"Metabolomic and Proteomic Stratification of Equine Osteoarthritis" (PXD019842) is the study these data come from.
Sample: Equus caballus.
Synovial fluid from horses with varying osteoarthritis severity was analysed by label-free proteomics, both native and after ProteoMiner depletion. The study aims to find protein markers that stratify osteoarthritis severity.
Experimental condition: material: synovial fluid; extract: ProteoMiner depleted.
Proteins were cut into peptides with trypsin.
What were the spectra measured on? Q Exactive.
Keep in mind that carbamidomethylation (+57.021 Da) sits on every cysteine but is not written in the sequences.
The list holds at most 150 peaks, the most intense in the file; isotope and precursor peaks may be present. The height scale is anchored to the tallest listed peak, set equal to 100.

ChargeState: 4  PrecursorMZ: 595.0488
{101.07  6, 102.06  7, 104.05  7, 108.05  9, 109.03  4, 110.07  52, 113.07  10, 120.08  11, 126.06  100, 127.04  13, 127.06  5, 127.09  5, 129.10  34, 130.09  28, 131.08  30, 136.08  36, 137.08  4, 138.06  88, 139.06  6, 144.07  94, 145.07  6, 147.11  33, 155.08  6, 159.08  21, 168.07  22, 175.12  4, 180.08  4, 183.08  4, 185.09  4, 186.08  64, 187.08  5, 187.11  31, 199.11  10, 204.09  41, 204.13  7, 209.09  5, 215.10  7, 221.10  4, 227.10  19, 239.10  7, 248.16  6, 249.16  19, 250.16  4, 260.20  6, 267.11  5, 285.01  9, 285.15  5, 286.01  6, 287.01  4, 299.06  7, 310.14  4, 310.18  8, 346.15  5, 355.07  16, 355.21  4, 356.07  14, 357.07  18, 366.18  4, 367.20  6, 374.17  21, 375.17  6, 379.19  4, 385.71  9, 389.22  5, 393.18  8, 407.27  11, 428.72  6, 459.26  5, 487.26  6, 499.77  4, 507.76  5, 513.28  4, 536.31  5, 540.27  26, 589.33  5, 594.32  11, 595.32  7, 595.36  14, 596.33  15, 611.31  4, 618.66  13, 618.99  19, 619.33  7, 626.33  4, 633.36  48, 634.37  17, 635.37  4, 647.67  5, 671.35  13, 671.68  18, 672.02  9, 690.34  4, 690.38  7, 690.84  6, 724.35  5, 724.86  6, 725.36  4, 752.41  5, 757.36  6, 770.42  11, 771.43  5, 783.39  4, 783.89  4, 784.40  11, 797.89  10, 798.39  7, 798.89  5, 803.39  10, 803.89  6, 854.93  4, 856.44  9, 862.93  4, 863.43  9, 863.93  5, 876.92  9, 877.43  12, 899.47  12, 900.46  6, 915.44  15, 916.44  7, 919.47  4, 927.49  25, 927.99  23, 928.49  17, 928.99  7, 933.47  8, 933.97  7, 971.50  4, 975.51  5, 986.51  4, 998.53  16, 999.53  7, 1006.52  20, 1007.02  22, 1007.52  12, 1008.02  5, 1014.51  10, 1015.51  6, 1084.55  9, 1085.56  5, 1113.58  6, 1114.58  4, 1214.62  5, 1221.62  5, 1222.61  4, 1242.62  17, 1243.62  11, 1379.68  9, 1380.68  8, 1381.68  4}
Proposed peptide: ASPTRPSSMVVEHPEFLK and O-linked sugar of composition HexNAc1Hex1 (+365.132 Da), position not fixed by the fragments
ID confidence: 90%
Observed mass: 2376.166 Da
Peak annotations:
102.06,E immonium
104.05,M immonium
110.07,H immonium
120.08,F immonium
129.10,y1-H2O
130.09,y1-NH3
131.08,a2
138.06,HexNAc fragment
139.06,HexNAc fragment isotope
144.07,HexNAc fragment
145.07,HexNAc fragment isotope
147.11,y1
159.08,b2
168.07,HexNAc-2H2O
185.09,int. SP
186.08,HexNAc-H2O
187.08,HexNAc-H2O isotope
199.11,int. PT
204.09,HexNAc
204.13,y3++
209.09,int. PE-H2O
227.10,int. PE
260.20,y2
267.11,int. EH
355.21,int. PTR
366.18,int. VEH
374.17,int. PEF
375.17,int. PEF isotope
385.71,y6++
407.27,y3
487.26,int. PEFL
507.76,b10++
536.31,y4
618.66,y16+++
618.99,y16+++ isotope
619.33,y16+++ 2nd isotope
626.33,int. PTRPSS
633.36,y5
634.37,y5 isotope
635.37,y5 2nd isotope
647.67,y17+++
671.35,Y0+++
671.68,Y0+++ isotope
672.02,Y0+++ 2nd isotope
690.34,b13++
690.84,b13++ isotope
752.41,y6-H2O
770.42,y6
771.43,y6 isotope
784.40,b8
803.39,b15++
803.89,b15++ isotope
876.92,b16++
877.43,b16++ isotope
899.47,y7
900.46,y7 isotope
915.44,b9
916.44,b9 isotope
927.49,y16++
927.99,y16++ isotope
928.49,y16++ 2nd isotope
928.99,y16++ 3rd isotope
933.47,b17++
933.97,b17++ isotope
986.51,a10
998.53,y8
999.53,y8 isotope
1006.52,Y0++
1007.02,Y0++ isotope
1007.52,Y0++ 2nd isotope
1008.02,Y0++ 3rd isotope
1014.51,b10
1015.51,b10 isotope
1113.58,b11
1114.58,b11 isotope
1214.62,a12
1242.62,b12
1243.62,b12 isotope
1379.68,b13
1380.68,b13 isotope
1381.68,b13 2nd isotope